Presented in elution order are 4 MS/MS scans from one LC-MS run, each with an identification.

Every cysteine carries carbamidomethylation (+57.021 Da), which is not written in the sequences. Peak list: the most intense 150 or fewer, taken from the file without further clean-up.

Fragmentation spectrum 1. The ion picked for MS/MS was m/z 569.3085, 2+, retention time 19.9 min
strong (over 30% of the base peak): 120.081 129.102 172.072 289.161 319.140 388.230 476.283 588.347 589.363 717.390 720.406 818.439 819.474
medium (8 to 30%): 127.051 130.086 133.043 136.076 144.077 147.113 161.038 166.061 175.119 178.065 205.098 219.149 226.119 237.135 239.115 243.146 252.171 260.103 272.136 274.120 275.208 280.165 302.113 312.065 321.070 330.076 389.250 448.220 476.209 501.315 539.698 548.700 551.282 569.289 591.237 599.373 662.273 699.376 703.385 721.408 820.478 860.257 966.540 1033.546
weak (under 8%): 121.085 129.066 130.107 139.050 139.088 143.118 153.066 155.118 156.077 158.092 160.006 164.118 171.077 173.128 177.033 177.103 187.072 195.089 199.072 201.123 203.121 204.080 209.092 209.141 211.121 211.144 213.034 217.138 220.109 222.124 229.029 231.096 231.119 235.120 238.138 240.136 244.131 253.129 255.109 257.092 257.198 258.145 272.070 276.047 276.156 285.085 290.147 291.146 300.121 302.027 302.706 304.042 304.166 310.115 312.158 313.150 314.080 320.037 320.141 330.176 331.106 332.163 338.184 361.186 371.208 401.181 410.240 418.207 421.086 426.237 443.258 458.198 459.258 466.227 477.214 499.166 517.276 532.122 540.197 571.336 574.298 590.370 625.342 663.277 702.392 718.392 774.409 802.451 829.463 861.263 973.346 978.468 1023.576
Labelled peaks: y1 +K 147.11 | y2 +K 275.21 | y3 +N 389.25 | y4 +S 476.28 | y5 +L 589.36 | y6 +M 720.41 | y7 +V 819.47 | y7++ 410.24 | y8 +F 966.54 | y9 +G 1023.58 | b2 +NG 172.07 | b3 +F 319.14 | b4 +V 418.21 | y1-H2O 129.10 | y1-NH3 130.09 | y2-H2O 257.20 | y4-NH3 459.26 | y6-H2O 702.39 | y6-NH3 703.39 | y7-NH3 802.45 | b3-NH3 302.11 | b4-NH3 401.18 | a2 144.08 | a3 291.15 | int. LS-CO 173.13 | int. GF-CO 177.10 | int. LS 201.12 | int. GF 205.10 | int. NK 243.15 | int. GFV 304.17 | int. SNK 330.18 | int. MLS 332.16 | int. LSNK 443.26 | imm. F 120.08 | imm. F isotope 121.09 | y1-H2O isotope 130.11 | b3 isotope 320.14 | y5 isotope 590.37 | y6 isotope 721.41 | y7 isotope 820.48
Potential peptides:
1. NGFVMLSNKK | very high
Mods: none
Intensity explained: 46%
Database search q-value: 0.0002
Residues the ladder does not order: none

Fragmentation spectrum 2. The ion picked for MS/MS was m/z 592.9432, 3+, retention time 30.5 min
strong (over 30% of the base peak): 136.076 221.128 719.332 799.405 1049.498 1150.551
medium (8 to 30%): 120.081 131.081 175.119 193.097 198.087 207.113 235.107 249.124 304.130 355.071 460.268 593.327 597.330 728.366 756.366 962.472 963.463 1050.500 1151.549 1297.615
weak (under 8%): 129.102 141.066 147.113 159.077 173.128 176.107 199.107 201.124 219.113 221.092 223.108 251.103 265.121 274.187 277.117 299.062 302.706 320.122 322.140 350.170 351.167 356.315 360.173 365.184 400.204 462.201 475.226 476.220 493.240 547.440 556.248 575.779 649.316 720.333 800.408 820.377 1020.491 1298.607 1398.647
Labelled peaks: y1 +R 175.12 | y2 +V 274.19 | y3 +W 460.27 | y4 +H 597.33 | y5 +M 728.37 | y6 +A 799.41 | y6++ 400.20 | y7 +Y 962.47 | y8 +S 1049.50 | y9 +T 1150.55 | y9++ 575.78 | y10 +F 1297.62 | y10++ 649.32 | y11 +T 1398.65 | b2 +AS 159.08 | b2-H2O 141.07 | b3-H2O 198.09 | b5-H2O 462.20 | a2 131.08 | int. GY-CO 193.10 | int. YA-CO 207.11 | int. GY 221.09 | int. TF-CO 221.13 | int. SY-CO 223.11 | int. YA 235.11 | int. TF 249.12 | int. SY 251.10 | int. YT 265.12 | int. GYT-H2O 304.13 | int. GYT 322.14 | int. TFT 350.17 | imm. F 120.08 | imm. Y 136.08 | y6 isotope 800.41 | y8 isotope 1050.50 | y9 isotope 1151.55 | y10 isotope 1298.61
Potential peptides:
1. ASGYTFTSYAMHWVR | very high
Mods: none
Intensity explained: 75%
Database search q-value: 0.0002
Residues the ladder does not order: A1-S2, G3-Y4

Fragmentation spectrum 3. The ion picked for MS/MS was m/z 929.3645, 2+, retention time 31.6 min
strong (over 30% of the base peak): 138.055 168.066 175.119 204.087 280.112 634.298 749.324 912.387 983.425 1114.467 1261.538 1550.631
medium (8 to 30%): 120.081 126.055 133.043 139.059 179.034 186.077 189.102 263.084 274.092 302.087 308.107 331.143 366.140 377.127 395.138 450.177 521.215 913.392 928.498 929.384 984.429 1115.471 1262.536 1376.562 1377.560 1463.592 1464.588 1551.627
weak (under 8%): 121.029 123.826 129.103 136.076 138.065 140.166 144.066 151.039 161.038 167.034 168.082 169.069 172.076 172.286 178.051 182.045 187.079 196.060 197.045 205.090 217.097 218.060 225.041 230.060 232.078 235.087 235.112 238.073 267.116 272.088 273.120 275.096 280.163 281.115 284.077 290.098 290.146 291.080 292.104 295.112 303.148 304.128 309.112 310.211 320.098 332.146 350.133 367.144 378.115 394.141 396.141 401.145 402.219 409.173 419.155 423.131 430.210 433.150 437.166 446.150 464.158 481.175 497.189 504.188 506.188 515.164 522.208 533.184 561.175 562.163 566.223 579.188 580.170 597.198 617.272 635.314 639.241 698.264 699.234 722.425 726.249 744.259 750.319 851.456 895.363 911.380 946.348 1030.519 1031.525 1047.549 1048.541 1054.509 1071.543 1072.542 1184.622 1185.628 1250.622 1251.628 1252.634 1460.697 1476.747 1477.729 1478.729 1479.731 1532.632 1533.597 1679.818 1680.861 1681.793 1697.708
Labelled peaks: y1 +R 175.12 | y2 +D 290.15 | y3 +C 450.18 | y4 +A 521.22 | y5 +I 634.30 | y6 +D 749.32 | y7 +Y 912.39 | y8 +A 983.43 | y9 +M 1114.47 | y10 +F 1261.54 | y11 +D 1376.56 | y12 +S 1463.59 | y13 +S 1550.63 | y14 +F 1697.71 | b2 +CF 308.11 | b3 +S 395.14 | b5 +SD 597.20 | b6 +F 744.26 | b8 +MA 946.35 | y2-NH3 273.12 | y3-NH3 433.15 | y4-NH3 504.19 | y5-NH3 617.27 | y7-NH3 895.36 | y13-NH3 1533.60 | b2-H2O 290.10 | b3-H2O 377.13 | b4-H2O 464.16 | b5-H2O 579.19 | b6-H2O 726.25 | a1 133.04 | a2 280.11 | int. SDF 350.13 | int. DFM 394.14 | int. FSSD 437.17 | int. SDFM 481.18 | imm. F 120.08 | imm. Y 136.08 | a2 isotope 281.12 | b2 isotope 309.11 | b3 isotope 396.14 | y7 isotope 913.39 | y8 isotope 984.43 | y9 isotope 1115.47 | y10 isotope 1262.54 | y11 isotope 1377.56 | y12 isotope 1464.59 | y13 isotope 1551.63
Potential peptides:
1. CFSSDFMAYDIACDR | very high
Mods: only the fixed ones
Intensity explained: 55%
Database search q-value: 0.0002
Residues the ladder does not order: none

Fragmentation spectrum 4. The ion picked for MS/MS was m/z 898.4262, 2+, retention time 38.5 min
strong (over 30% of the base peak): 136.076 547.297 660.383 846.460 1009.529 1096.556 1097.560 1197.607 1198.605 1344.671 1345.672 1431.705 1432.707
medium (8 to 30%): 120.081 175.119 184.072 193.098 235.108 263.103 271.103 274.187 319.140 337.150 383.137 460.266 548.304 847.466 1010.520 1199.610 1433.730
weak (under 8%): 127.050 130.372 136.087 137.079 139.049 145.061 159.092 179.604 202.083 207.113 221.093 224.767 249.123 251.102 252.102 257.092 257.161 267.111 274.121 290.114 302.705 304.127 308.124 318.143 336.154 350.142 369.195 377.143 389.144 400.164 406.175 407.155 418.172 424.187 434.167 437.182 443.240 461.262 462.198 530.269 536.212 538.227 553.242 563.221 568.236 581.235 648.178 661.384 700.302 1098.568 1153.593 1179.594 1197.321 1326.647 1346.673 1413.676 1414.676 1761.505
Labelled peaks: y1 +R 175.12 | y2 +V 274.19 | y3 +W 460.27 | y4 +S 547.30 | y5 +I 660.38 | y6 +W 846.46 | y7 +Y 1009.53 | y8 +S 1096.56 | y9 +T 1197.61 | y10 +F 1344.67 | y11 +S 1431.71 | b2 +GS 145.06 | b3 +G 202.08 | y2-NH3 257.16 | y3-NH3 443.24 | y4-NH3 530.27 | y9-H2O 1179.59 | y11-NH3 1414.68 | b2-H2O 127.05 | b3-H2O 184.07 | b5-H2O 434.17 | b6-H2O 581.24 | int. GY-CO 193.10 | int. SF-CO 207.11 | int. GY 221.09 | int. SF 235.11 | int. FT 249.12 | int. YS 251.10 | int. SW 274.12 | int. SGY-H2O 290.11 | int. SGY 308.12 | int. SFT-H2O 318.14 | int. SFT 336.15 | int. SYW 437.18 | int. TSYW 538.23 | imm. F 120.08 | imm. Y 136.08 | imm. W 159.09 | imm. Y isotope 137.08 | y4 isotope 548.30 | y5 isotope 661.38 | y6 isotope 847.47 | y8 isotope 1097.56 | y8 2nd isotope 1098.57 | y9 isotope 1198.61 | y9 2nd isotope 1199.61 | y10 isotope 1345.67 | y10 2nd isotope 1346.67 | y11 isotope 1432.71
Potential peptides:
1. GSGYSFTSYWISWVR | very high
Mods: none
Intensity explained: 82%
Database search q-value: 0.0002
Residues the ladder does not order: G1-S2

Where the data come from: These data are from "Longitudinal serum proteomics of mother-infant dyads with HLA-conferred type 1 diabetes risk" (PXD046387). Species: Homo sapiens. Sample conditions: material: serum; clinical group: HLA-conferred type 1 diabetes risk. Protease used: trypsin. Note that the data were acquired on Q Exactive HF with HCD fragmentation.